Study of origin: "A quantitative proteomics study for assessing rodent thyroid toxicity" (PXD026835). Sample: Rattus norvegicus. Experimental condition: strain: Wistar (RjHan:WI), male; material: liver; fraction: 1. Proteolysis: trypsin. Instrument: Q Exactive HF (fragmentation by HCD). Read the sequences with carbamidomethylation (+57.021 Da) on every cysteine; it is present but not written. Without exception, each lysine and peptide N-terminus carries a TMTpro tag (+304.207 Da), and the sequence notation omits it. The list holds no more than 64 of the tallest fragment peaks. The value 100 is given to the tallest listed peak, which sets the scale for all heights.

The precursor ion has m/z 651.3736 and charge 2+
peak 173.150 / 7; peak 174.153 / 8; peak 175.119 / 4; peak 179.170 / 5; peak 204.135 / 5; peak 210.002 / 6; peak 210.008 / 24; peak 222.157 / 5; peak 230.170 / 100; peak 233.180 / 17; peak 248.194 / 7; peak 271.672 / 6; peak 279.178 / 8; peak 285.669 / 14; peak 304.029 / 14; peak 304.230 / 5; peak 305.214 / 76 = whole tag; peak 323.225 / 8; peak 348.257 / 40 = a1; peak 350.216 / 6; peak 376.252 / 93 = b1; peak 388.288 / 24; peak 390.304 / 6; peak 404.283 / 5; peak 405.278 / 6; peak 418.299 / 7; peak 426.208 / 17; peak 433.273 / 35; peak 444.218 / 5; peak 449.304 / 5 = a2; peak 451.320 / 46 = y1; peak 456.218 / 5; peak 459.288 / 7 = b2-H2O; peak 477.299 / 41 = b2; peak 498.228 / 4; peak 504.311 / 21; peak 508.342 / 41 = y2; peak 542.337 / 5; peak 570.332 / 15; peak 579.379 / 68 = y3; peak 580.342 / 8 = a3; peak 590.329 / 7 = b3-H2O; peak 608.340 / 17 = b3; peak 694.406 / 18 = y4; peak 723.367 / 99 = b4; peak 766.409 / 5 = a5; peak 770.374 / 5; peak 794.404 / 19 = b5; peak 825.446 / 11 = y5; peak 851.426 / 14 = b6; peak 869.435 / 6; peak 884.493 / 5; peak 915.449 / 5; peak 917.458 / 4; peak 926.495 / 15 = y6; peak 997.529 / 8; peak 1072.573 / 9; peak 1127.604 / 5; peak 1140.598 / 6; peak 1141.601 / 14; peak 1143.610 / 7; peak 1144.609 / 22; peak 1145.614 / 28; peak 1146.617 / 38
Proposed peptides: {"ATMDAGK": 0.99}
Modified residues: only the fixed ones
Formula: C43[13C]14H98N10[15N]4O17S
Theoretical neutral mass: 1300.7306 Da
Error: +1.6 ppm
Intensity explained: 53%
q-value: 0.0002
Observed mass: 1300.733 Da